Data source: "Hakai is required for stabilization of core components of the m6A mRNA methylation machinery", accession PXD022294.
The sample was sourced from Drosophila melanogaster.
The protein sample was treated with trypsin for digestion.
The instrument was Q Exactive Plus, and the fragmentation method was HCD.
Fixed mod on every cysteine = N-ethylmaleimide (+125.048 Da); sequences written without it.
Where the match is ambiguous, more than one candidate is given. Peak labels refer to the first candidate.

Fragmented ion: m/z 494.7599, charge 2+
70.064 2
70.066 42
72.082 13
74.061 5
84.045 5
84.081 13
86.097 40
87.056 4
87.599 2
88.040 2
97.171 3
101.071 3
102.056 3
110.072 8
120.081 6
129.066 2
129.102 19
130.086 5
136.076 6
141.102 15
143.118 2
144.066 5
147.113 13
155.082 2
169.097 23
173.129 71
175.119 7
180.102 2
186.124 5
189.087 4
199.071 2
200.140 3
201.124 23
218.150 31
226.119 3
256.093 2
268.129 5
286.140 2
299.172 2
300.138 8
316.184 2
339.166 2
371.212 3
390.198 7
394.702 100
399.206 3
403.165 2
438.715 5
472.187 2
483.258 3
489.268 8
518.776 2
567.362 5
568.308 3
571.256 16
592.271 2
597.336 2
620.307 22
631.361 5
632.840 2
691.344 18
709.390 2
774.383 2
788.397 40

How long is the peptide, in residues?
Peptide length = 10 residues.

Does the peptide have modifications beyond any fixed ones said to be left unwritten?
Nope.

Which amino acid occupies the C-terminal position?
Lysine, symbol K.

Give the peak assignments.
* 70.066 = Imm-P
* 72.082 = Imm-V
* 84.081 = Imm-K-NH3
* 86.097 = Imm-L/I
* 88.040 = Imm-D
* 129.102 = y1-H2O
* 130.086 = y1-NH3
* 141.102 = int(PA-CO)
* 147.113 = y1
* 169.097 = int(PA)
* 173.129 = a2
* 200.140 = y2-H2O
* 201.124 = b2
* 218.150 = y2
* 300.138 = int(PAM)
* 390.198 = y4
* 394.702 = y8 2+
* 399.206 = int(PAMV)
* 403.165 = int(MVGD)
* 489.268 = y5
* 571.256 = int(PAMVGD)
* 620.307 = y6
* 691.344 = y7
* 788.397 = y8

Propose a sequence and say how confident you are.
SLPAMVGDAK (secure, 99%)

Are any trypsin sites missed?
No site was missed.

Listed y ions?
y1, y2, y4, y5, y6, y7 and y8.